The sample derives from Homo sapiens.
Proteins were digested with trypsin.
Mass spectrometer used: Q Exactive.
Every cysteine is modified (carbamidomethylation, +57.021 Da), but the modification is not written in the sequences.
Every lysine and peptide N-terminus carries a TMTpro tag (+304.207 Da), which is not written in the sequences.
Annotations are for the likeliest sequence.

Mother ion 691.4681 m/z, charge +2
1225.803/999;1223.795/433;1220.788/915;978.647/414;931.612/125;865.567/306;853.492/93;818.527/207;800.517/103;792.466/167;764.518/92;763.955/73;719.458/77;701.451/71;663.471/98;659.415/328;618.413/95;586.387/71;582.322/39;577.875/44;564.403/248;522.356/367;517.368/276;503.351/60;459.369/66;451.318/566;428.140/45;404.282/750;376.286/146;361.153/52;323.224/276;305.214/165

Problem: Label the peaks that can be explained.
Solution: {"305.214": "intact tag", "376.286": "a1", "404.282": "b1", "451.318": "y1", "517.368": "b2", "564.403": "y2", "618.413": "b3", "663.471": "y3", "701.451": "b4-18", "719.458": "b4", "764.518": "y4", "800.517": "b5-18", "818.527": "b5", "865.567": "y5", "931.612": "b6", "978.647": "y6"}

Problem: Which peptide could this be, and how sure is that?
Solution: VITTVLK
Match probability: 0.99

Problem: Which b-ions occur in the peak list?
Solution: b1, b2, b3, b4, b5 and b6.

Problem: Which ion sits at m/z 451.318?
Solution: Peak m/z 451.318 -> y1: the last residue (K), charge 1+.